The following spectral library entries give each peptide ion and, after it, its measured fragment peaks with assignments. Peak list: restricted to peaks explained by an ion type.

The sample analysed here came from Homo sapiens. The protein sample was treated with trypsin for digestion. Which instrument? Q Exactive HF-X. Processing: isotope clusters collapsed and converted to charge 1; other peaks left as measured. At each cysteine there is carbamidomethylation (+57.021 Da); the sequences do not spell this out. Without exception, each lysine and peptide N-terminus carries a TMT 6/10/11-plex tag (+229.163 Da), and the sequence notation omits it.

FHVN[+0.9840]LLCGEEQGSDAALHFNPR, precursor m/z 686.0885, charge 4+
102.055(104) (imm. E)
110.071(262) (imm. H)
120.081(91) (imm. F)
133.043(87) (imm. C(cam))
175.119(355) (y1)
230.170(600) (cleaved tag)
272.172(174) (y2)
347.102(121) (CGE internal)
377.238(143) (b1)
386.214(115) (y3)
486.303(94) (a2)
514.298(599) (b2)
533.283(253) (y4)
613.366(222) (b3)
670.341(440) (y5)
728.393(1000) (b4)
783.425(175) (y6)
813.482(116) (a5)
841.477(432) (b5)
854.462(109) (y7)
925.499(177) (y8)
954.560(128) (b6)
1184.579(197) (y11)
1295.613(80) (y12-NH3)
1429.698(79) (b10)
Estimated confidence: 0.99

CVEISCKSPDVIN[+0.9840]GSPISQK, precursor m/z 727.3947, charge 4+
101.071(43) (imm. Q)
183.149(243) (PI-CO internal)
211.144(78) (PI internal)
213.087(48) (PD internal)
230.170(330) (cleaved tag)
298.176(41) (SPI internal)
376.275(284) (y1)
390.200(62) (b1)
487.307(49) (y2-NH3)
489.269(47) (b2)
504.334(153) (y2)
574.339(38) (y3-NH3)
591.366(656) (y3)
618.312(157) (b3)
704.450(107) (y4)
731.396(78) (b4)
801.503(328) (y5)
1060.583(51) (y8)
1307.721(45) (a7)
1335.716(181) (b7)
1394.753(74) (a8)
1422.748(214) (b8)
1616.819(39) (b10-H2O)
1634.828(1000) (b10)
1705.901(53) (a11)
1733.896(374) (b11)
1818.986(32) (a12)
1846.980(206) (b12)
1962.007(119) (b13)
2019.029(70) (b14)
2078.064(60) (a15)
2088.050(98) (b15-H2O)
2106.061(75) (b15)
Estimated confidence: 0.95